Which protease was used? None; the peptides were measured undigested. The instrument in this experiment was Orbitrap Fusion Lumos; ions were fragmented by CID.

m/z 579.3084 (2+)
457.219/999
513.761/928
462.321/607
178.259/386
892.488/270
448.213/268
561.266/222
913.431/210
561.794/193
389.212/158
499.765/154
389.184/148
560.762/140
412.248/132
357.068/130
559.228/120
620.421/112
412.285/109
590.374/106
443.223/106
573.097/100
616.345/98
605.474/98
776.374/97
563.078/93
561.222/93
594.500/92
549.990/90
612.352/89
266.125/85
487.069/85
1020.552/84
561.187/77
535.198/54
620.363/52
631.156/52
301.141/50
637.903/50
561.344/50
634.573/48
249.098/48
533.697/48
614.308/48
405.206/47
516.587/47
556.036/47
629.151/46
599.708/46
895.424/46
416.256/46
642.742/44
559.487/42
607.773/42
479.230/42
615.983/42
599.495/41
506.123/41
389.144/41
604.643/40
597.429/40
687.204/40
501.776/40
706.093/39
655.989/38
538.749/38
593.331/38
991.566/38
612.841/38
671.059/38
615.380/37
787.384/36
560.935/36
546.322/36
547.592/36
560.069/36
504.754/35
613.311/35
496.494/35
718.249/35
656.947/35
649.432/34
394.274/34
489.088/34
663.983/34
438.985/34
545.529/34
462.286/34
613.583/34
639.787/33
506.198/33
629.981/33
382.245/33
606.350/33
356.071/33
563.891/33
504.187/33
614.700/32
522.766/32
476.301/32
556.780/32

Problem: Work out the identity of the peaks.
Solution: 382.245 (y3 +HIL); 616.345 (y5 +FS); 892.488 (y7 +YI); 1020.552 (y8 +Q); 266.125 (b2 +HQ); 776.374 (b6); 913.431 (b7 +H); 457.219 (b7++); 513.761 (b8++ +I); 501.776 (y8-H2O++); 249.098 (b2-NH3); 895.424 (b7-H2O); 448.213 (b7-H2O++); 504.754 (b8-H2O++)

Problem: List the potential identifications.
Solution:
1. HQYIFSHIL | 99%

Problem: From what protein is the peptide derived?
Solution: Endoribonuclease Dicer (DICER1, Q9UPY3), residues 850 to 858.

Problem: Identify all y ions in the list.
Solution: y3, y5, y7 and y8.

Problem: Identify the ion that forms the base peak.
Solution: m/z 457.219, ion b7++, the first 7 residues (HQYIFSH), charge 2+.

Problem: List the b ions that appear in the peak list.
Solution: b2, b6, b7 and b8.